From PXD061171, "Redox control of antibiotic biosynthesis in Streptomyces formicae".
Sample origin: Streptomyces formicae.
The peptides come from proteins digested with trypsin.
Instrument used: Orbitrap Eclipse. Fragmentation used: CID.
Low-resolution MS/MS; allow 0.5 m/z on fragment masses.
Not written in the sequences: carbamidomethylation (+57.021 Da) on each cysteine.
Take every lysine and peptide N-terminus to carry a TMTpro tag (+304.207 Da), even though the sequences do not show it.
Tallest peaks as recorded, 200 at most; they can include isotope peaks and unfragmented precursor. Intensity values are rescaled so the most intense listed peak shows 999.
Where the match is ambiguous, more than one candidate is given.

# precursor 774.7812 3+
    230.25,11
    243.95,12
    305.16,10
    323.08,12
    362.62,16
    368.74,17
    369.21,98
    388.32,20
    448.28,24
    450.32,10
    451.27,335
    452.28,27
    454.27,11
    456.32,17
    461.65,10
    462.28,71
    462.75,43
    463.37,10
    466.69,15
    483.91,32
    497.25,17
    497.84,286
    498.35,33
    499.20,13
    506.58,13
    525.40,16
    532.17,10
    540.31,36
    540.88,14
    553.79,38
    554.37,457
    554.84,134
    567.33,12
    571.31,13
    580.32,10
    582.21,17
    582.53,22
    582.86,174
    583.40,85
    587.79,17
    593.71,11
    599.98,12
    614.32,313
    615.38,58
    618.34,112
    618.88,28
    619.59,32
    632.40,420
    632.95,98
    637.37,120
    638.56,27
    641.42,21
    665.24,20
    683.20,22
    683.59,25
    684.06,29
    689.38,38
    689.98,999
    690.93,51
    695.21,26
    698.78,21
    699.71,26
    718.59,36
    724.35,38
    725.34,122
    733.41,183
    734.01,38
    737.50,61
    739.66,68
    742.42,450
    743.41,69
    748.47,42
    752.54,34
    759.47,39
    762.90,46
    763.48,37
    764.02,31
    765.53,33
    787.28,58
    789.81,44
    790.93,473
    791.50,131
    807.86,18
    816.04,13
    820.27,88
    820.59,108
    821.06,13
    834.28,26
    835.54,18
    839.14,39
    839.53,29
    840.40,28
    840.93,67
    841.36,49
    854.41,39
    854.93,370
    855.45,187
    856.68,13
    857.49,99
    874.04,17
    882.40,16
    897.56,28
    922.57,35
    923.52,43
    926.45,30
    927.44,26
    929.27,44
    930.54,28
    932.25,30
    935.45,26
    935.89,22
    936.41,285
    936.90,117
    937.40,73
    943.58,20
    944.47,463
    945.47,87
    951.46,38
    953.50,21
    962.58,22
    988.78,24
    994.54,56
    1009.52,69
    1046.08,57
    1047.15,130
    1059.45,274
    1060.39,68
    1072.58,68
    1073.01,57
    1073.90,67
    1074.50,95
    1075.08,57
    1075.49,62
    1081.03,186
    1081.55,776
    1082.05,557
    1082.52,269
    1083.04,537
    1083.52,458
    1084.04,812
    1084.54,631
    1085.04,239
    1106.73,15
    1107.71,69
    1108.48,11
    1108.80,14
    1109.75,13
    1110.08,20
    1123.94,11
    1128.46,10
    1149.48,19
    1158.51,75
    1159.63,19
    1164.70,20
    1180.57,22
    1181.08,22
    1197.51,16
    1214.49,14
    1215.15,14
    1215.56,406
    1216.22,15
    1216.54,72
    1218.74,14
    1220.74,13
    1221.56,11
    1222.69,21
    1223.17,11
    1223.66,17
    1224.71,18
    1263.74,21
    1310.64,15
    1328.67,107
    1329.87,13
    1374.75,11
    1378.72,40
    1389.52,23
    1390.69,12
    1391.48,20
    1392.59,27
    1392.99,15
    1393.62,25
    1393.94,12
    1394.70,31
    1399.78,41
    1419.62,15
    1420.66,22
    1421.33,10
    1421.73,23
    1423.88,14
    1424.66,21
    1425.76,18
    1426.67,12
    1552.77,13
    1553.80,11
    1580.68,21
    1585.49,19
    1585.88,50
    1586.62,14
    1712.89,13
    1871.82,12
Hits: {"KWAIGVDSDQYK": 0.99}
Elemental formula: C88[13C]21H171N19[15N]6O29
Mass error: +0.7 ppm
Backbone bonds with an ion: 11 of 11
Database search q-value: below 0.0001
From protein: Nucleoside ABC transporter, periplasmic nucleoside-binding protein (KY5_5017, A0A291QF21)
Residues: 263-274
Protein's organism: Streptomyces formicae
Measured neutral mass: 2321.322 Da
Residues the ladder does not order: none
Matched peaks:
b1^2: 369.21
y1: 451.27
y1 13C: 452.28
b2^2: 462.28
b3^2: 497.84
b4^2: 554.37
b5^2: 582.86
y2: 614.32
y2 13C: 615.38
b6^2: 632.40
b7^2: 689.98
y3-17: 725.34
b8^2: 733.41
b1: 737.50
y3: 742.42
y3 13C: 743.41
b9^2: 790.93
b10^2: 854.93
y4: 857.49
b2: 923.52
y5-18: 926.45
b11^2: 936.41
y5: 944.47
y5 13C: 945.47
b3: 994.54
y6: 1059.45
y6 13C: 1060.39
b4: 1107.71
y7: 1158.51
y7 13C: 1159.63
b5: 1164.70
y8: 1215.56
b6: 1263.74
y9: 1328.67
b7: 1378.72
y10: 1399.78
y11: 1585.88